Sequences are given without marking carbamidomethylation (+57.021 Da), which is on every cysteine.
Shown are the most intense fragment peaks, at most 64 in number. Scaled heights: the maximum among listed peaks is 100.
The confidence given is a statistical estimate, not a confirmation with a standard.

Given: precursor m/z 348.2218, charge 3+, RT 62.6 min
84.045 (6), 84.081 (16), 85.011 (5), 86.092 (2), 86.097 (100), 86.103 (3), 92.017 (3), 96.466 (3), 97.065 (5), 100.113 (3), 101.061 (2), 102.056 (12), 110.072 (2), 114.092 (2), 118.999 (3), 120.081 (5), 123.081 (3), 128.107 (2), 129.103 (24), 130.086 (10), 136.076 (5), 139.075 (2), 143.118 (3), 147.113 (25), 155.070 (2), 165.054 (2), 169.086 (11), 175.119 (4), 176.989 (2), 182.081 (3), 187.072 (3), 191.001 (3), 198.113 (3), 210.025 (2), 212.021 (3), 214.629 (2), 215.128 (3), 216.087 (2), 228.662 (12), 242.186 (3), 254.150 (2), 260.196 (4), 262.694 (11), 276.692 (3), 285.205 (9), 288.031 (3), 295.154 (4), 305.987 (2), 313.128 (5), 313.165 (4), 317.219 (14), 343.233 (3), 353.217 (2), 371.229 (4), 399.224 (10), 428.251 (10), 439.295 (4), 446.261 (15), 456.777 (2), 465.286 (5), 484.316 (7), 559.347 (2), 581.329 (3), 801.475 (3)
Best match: LKELLEGLK (prob. 99%)
Modified residues: none
Precursor mass error: +0.2 ppm
Share of listed intensity explained: 62%
Bond coverage: 8 of 8
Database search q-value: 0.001
Organism: Pristionchus pacificus
Neutral mass: 1041.644 Da
Peak labels: 84.045 (imm. E-18); 84.081 (imm. K-17); 86.097 (imm. L/I); 102.056 (imm. E); 129.103 (y1-18); 130.086 (y1-17); 147.113 (y1); 187.072 (int. EG); 214.629 (y4-18^2); 242.186 (b2); 260.196 (y2); 317.219 (y3); 343.233 (a3); 353.217 (b3-18); 371.229 (b3); 428.251 (y4-18); 446.261 (y4); 456.777 (y8-17^2); 465.286 (y8^2); 484.316 (b4); 559.347 (y5); 801.475 (y7)

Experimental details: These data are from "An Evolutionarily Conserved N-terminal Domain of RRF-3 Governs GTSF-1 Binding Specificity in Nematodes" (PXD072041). The study covers Caenorhabditis briggsae and Pristionchus pacificus. Recorded for this sample: material: whole animals (gravid adults); genotype: wild type; treatment: IgG control (rabbit IgG); time: adult; extract: immunoprecipitation. Proteins were digested with trypsin. Fragmentation was carried out by HCD, with Q Exactive Plus as the instrument.